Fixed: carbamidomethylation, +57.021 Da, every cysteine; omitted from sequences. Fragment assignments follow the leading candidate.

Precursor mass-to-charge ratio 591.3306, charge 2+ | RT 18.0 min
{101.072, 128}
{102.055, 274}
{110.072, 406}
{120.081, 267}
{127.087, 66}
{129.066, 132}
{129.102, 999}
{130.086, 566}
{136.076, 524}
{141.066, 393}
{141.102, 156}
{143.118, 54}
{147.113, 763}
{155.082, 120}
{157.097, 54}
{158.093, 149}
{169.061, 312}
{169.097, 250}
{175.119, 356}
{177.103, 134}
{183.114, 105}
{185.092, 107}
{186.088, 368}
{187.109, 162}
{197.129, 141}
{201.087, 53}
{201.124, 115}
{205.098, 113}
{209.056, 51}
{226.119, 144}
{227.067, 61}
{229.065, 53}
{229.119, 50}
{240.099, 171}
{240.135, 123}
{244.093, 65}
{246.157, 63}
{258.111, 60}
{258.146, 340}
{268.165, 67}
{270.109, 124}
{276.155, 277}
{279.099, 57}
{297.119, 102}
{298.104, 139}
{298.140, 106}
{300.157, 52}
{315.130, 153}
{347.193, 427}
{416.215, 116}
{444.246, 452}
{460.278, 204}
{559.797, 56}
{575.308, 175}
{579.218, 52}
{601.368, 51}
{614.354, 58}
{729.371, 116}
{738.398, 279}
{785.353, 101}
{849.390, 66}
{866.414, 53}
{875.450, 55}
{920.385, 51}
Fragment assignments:
ion	m/z
y1	147.113
y2	276.155
y3	347.193
y4	444.246
y6	614.354
y7	729.371
y1-18	129.102
y1-17	130.086
y2-18	258.146
b2-17	169.097
internal GPA	226.119
internal PAV	268.165
internal PAE	298.140
imm. E	102.055
Leading candidate: KGPAVDGLPAEK (0.99)
Mods: none; Formula: C52H88N14O17; Calculated monoisotopic mass: 1180.6452 Da; Explained intensity: 41%; Species: Phaeodactylum tricornutum; Measured neutral mass: 1180.647 Da

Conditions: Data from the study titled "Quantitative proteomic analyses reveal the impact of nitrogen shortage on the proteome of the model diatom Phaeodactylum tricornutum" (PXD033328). Organism: Phaeodactylum tricornutum. The protein sample was treated with trypsin for digestion. Mass spectrometer: Q Exactive HF. Fragmentation method: HCD.